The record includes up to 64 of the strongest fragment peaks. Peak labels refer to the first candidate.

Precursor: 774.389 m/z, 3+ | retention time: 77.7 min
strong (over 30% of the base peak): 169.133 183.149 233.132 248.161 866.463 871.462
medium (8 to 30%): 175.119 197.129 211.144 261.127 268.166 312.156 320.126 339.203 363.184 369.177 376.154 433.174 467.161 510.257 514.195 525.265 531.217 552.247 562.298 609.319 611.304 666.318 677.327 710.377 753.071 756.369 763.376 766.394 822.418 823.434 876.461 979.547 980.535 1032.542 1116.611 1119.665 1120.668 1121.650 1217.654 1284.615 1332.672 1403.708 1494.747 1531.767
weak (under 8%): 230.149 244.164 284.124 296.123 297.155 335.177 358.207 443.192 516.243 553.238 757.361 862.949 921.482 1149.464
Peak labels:
* 248.161 = y2 +TK
* 363.184 = y3 +D
* 510.257 = y4 +F
* 611.304 = y5 +T
* 710.377 = y6 +V
* 866.463 = y8 +GV
* 979.547 = y9 +I
* 1116.611 = y10 +H
* 1217.654 = y11 +T
* 1332.672 = y12 +D
* 1403.708 = y13 +A
* 1531.767 = y15 +GA
* 766.394 = y15^2
* 871.462 = y17^2 +PI
* 261.127 = b2 +M[+15.9949]I
* 376.154 = b3 +D
* 433.174 = b4 +G
* 230.149 = y2-18
* 297.155 = y5-18^2
* 862.949 = y17-17^2
* 197.129 = b2-64
* 312.156 = b3-64
* 369.177 = b4-64
* 516.243 = b5-64
* 233.132 = a2
* 183.149 = int(PI-28)
* 211.144 = int(PI)
* 268.166 = int(PIG)
* 320.126 = int(DGF)
* 339.203 = int(PIGA)
* 525.265 = int(PIGAAD)
Shortlist:
* M[+15.9949]IDGFPIGAADTHIGVVTFDTK: 99%
Elemental formula: C104H161N25O33S | Share of listed intensity explained: 63% | Protein: Uncharacterized protein (DPMN_176532, A0A9D4E9N2) | Residues: 329-350

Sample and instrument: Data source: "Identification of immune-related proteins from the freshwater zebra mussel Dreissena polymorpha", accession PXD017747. The sample is from Dreissena polymorpha. Proteolysis: trypsin. The instrument in this experiment was Q Exactive HF.